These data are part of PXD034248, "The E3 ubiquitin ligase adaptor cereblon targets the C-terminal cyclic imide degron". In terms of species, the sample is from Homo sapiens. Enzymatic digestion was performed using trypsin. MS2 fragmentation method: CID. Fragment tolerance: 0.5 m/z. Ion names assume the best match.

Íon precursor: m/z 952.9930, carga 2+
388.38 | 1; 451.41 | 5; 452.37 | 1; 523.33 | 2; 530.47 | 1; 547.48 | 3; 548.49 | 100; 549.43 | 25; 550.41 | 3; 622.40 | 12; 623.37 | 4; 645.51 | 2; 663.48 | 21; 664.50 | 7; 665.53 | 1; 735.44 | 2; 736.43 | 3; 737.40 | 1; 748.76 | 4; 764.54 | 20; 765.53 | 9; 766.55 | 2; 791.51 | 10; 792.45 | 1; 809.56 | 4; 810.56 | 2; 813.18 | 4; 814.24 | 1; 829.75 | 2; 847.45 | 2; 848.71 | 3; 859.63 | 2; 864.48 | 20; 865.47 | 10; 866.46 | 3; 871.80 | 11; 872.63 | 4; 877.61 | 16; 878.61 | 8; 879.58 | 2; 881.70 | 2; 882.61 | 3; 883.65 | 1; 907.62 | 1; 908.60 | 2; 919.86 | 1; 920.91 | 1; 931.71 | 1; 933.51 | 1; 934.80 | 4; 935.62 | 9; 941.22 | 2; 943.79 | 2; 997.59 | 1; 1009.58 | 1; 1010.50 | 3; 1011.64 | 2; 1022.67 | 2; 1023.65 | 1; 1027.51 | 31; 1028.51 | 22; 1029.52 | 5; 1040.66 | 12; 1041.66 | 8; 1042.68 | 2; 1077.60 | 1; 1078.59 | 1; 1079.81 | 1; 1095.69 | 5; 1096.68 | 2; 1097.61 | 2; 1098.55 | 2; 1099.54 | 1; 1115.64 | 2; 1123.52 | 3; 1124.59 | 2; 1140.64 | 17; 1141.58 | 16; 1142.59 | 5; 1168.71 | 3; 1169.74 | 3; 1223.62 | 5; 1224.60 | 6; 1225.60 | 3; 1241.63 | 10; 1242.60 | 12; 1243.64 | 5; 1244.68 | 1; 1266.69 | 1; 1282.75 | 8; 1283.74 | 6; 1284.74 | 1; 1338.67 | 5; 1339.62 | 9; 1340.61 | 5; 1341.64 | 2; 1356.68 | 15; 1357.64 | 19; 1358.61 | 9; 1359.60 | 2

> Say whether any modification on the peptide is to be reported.
Yes. Reportable: a TMTpro tag on the N-terminus, carbamidomethylation on C8, carbamidomethylation on C10 and a TMTpro tag on K12.

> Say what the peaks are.
451.41 (y1 +K[TMTpro]), 1242.60 (y8), 1357.64 (y9 +D), 548.49 (b3 +[TMTpro]-ADG), 663.48 (b4 +D), 877.61 (b6 +TL), 1010.50 (y6-H2O), 1339.62 (y9-H2O), 736.43 (a5), 764.54 (b5 or y4-NH3), 452.37 (y1+i), 549.43 (b3+i), 664.50 (b4+i), 878.61 (b6+i), 1243.64 (y8+i), 1340.61 (y9-H2O+i), 1358.61 (y9+i)

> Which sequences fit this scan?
{"[TMTpro]-ADGDTLSC[Carbamidomethyl]IC[Carbamidomethyl]GK[TMTpro]": 0.98}

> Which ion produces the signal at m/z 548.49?
Peak m/z 548.49 -> b3: the first 3 residues (ADG), charge 1+.

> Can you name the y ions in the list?
y1, y8 and y9.